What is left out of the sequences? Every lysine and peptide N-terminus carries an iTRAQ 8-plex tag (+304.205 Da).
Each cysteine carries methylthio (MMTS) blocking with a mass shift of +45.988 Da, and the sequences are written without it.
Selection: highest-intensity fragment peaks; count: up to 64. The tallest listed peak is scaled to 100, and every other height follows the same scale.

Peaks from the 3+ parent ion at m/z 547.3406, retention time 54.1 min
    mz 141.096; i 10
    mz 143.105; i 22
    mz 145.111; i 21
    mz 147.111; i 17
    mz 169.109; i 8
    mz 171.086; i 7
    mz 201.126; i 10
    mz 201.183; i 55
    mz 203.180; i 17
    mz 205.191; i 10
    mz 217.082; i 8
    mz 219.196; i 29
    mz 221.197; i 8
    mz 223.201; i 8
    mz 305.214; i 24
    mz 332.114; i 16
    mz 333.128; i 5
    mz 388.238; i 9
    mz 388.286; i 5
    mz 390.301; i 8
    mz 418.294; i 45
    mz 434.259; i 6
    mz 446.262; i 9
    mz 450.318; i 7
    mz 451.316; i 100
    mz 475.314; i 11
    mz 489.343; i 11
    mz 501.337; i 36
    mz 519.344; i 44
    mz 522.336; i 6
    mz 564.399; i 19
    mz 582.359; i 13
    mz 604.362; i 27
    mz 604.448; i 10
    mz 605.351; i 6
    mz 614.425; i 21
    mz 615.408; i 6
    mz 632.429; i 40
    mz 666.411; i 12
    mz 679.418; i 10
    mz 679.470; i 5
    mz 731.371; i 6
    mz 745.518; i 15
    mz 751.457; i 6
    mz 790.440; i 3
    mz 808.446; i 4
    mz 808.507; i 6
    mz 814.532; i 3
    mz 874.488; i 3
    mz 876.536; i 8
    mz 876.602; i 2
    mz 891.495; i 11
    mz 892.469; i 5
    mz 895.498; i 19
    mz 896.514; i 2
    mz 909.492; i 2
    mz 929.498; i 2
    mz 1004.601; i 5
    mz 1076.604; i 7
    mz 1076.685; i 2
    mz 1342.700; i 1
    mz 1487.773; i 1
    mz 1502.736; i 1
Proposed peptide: LTLISEDIK - firm
Modifications: only the fixed ones
Molecular formula: C60[13C]14H130N16[15N]2O22
Calculated monoisotopic mass: 1639.0017 Da
Precursor error: -1.1 ppm
Organism: Homo sapiens
Observed mass: 1639.000 Da
Order not shown by the fragments: S5-E6
Marked peaks: 451.316 (y1), 564.399 (y2), 679.418 (y3), 895.498 (y5), 418.294 (b1), 519.344 (b2), 632.429 (b3), 745.518 (b4), 1076.604 (b7), 501.337 (b2-H2O), 614.425 (b3-H2O), 814.532 (b5-H2O), 390.301 (a1), 217.082 (int. SE), 305.214 (tag ion)

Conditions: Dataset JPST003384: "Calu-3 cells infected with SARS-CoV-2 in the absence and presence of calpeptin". The sample was sourced from Homo sapiens. Sample conditions: strain: Calu-3; material: cells. Proteolysis: trypsin. Acquired on TripleTOF 5600.